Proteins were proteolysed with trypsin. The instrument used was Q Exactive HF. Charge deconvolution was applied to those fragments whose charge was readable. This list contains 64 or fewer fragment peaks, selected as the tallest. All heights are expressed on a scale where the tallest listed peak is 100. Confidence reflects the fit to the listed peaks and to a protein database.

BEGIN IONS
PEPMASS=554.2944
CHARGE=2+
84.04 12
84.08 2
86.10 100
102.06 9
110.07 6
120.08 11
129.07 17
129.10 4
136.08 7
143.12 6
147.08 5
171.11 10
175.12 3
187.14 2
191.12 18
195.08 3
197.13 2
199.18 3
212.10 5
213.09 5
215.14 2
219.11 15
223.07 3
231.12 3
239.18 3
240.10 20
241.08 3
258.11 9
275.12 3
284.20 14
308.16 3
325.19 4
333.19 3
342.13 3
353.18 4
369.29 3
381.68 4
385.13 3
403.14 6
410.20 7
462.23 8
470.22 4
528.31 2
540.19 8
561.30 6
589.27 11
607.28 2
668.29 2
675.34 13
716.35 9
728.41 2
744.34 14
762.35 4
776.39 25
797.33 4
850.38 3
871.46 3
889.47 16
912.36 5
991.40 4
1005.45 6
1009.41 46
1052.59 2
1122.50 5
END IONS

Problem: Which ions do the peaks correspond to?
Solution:
ion	m/z
y1 +R	175.12
y3 +AS	333.19
y4 +E	462.23
y5 +V	561.30
y6 +N	675.34
y7 +T	776.39
y8 +L	889.47
b2 +AF	219.11
y8-H2O	871.46
a2	191.12
immonium E-H2O	84.04
immonium L/I	86.10
immonium E	102.06
immonium F	120.08

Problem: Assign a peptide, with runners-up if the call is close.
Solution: AFLTNVEASR (99%)

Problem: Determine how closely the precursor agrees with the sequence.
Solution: Error in ppm: +2.0 (calculated m/z 554.2933).

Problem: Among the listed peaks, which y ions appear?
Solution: y1, y3, y4, y5, y6, y7 and y8.